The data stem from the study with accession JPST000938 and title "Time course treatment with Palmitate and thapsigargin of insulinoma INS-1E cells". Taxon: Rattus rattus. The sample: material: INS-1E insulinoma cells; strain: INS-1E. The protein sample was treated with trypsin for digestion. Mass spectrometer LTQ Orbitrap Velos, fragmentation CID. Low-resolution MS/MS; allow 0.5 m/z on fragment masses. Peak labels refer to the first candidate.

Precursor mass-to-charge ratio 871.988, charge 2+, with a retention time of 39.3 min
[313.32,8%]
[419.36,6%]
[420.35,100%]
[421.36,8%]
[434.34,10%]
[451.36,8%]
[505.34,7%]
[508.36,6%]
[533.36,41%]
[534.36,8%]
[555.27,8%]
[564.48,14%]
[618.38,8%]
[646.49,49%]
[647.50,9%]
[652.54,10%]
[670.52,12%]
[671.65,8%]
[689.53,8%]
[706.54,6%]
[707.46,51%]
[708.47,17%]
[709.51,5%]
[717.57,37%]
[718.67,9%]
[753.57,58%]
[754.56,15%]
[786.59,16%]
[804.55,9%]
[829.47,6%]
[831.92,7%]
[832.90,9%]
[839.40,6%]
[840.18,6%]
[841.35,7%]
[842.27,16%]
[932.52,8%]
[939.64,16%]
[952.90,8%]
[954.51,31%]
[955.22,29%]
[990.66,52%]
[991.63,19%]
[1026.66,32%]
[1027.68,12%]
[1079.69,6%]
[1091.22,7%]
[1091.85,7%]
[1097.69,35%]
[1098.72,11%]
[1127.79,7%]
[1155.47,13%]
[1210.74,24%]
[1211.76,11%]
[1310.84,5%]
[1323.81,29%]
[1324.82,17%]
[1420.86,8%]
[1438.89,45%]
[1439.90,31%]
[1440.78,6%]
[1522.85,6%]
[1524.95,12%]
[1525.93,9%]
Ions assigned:
- y1, 451.36
- y2, 508.36
- y4, 652.54
- y5, 753.57
- y7, 939.64
- y8, 1026.66
- y9, 1097.69
- y10, 1210.74
- y11, 1323.81
- b1, 420.35
- b2, 533.36
- b3, 646.49
- b4, 717.57
- b5, 804.55
- b7, 990.66
- b8, 1091.85
- y1-NH3, 434.34
- y9-H2O, 1079.69
- b5-H2O, 786.59
- a3, 618.38
- a4, 689.53
- b1 M+1, 421.36
- b2 M+1, 534.36
- b3 M+1, 647.50
- b4 M+1, 718.67
- y5 M+1, 754.56
- b7 M+1, 991.63
- y8 M+1, 1027.68
- y9 M+1, 1098.72
- y10 M+1, 1211.76
- y11 M+1, 1324.82
Top hit: [iTRAQ8plex]-DILASADTGSGK[iTRAQ8plex] [secure]
Modifications: an iTRAQ 8-plex tag on the N-terminus and an iTRAQ 8-plex tag on K12 | Elemental formula: C60[13C]14H127N19[15N]2O26 | Calculated monoisotopic mass: 1741.9672 Da | Bond coverage: 9 of 11 | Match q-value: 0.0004 | Order not fixed by the main ion series: A6-D7, G9-S10